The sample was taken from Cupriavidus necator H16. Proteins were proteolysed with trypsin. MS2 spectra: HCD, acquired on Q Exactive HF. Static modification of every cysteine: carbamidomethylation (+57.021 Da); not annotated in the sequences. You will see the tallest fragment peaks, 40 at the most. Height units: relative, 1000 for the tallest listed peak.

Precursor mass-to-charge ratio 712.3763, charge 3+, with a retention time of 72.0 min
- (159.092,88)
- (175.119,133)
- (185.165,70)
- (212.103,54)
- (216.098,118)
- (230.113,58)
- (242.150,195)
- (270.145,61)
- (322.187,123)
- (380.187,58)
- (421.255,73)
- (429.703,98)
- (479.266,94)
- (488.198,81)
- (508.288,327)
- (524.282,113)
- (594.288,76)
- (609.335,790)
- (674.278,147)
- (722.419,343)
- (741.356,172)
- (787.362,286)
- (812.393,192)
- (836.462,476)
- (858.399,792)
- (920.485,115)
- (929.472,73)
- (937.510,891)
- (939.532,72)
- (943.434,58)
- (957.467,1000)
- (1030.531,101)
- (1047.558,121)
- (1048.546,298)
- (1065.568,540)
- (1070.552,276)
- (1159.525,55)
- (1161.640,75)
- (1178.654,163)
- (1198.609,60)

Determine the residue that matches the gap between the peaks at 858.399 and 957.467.
Between the peaks lies a gap of 99.068, matching valine (V), for which the residue mass is 99.068.

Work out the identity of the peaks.
Imm-W = 159.092 | y1 = 175.119 | internal-QT-H2O = 212.103 | internal-TN = 216.098 | internal-QT = 230.113 | internal-IQ = 242.150 | y2 = 322.187 | y3 = 421.255 | b7++ = 429.703 | b4 = 488.198 | y4 = 508.288 | y9-H2O++ = 524.282 | y5 = 609.335 | b5 = 674.278 | y6 = 722.419 | b6 = 787.362 | y7 = 836.462 | b7 = 858.399 | y8-NH3 = 920.485 | a8 = 929.472 | y8 = 937.510 | b8 = 957.467 | y9-H2O = 1047.558 | y9-NH3 = 1048.546 | y9 = 1065.568 | b9 = 1070.552 | y10 = 1178.654 | b10 = 1198.609

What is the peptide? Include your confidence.
KDEDWLAVIQTNLTSVFR (confidence 99%)

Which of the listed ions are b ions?
b4, b5, b6, b7, b8, b9 and b10.

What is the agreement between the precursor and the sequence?
The calculated m/z equals 712.3759; accordingly, the error equals +0.6 ppm.